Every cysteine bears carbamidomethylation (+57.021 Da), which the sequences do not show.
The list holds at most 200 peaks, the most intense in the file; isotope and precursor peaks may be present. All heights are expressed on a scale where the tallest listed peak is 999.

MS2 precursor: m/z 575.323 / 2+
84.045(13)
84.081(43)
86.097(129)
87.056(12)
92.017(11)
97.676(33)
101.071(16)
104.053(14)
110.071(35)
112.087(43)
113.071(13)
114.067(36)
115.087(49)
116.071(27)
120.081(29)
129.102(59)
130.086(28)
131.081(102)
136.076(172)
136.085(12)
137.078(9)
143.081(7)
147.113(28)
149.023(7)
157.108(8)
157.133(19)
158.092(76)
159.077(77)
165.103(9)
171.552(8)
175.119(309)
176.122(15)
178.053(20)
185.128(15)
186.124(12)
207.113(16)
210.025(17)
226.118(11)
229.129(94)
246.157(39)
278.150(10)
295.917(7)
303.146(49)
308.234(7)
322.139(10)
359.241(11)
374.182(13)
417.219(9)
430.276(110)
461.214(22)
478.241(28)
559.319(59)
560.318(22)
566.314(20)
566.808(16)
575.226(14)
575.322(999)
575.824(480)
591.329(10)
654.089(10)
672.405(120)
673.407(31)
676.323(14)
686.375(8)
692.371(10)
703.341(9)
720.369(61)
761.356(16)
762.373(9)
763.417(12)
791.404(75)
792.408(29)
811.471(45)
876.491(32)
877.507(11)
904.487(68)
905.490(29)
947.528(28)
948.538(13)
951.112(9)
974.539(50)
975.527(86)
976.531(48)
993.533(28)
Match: SAYRLEAIAR (confidence 99%)
Theoretical neutral mass: 1148.6302 Da
Explained intensity: 82%
Cleavages seen: 8 of 9
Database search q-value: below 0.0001
Protein's organism: Leishmania tarentolae
Observed mass: 1148.631 Da
Order not fixed by the main ion series: S1-A2
Fragment annotation: 84.045: imm(E-H2O) | 86.097: imm(L/I) | 112.087: imm(R-NH3) | 131.081: a2 | 136.076: imm(Y) | 137.078: imm(Y)+i | 157.108: y1-H2O | 157.133: int AI-CO | 158.092: y1-NH3 | 159.077: b2 | 175.119: y1 | 176.122: y1+i | 185.128: int AI | 229.129: y2-NH3 | 246.157: y2 | 322.139: b3 | 359.241: y3 | 430.276: y4 | 461.214: b4-NH3 | 478.241: b4 | 559.319: y5 | 560.318: y5+i | 566.314: p-H2O²⁺ | 566.808: p-NH3²⁺ | 575.322: p²⁺ | 575.824: p²⁺+i | 591.329: b5 | 672.405: y6 | 673.407: y6+i | 692.371: a6 | 703.341: b6-NH3 | 720.369: b6 | 791.404: b7 | 792.408: b7+i | 811.471: y7-NH3 | 876.491: a8 | 904.487: b8 | 905.490: b8+i | 947.528: a9 | 948.538: a9+i | 974.539: y8-NH3 | 975.527: b9 | 976.531: b9+i

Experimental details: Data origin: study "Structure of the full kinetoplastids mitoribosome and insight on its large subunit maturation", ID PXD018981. The study covers Leishmania tarentolae and Trypanosoma cruzi cruzi. Digest: trypsin. Fragmentation by HCD; spectra measured on Q Exactive.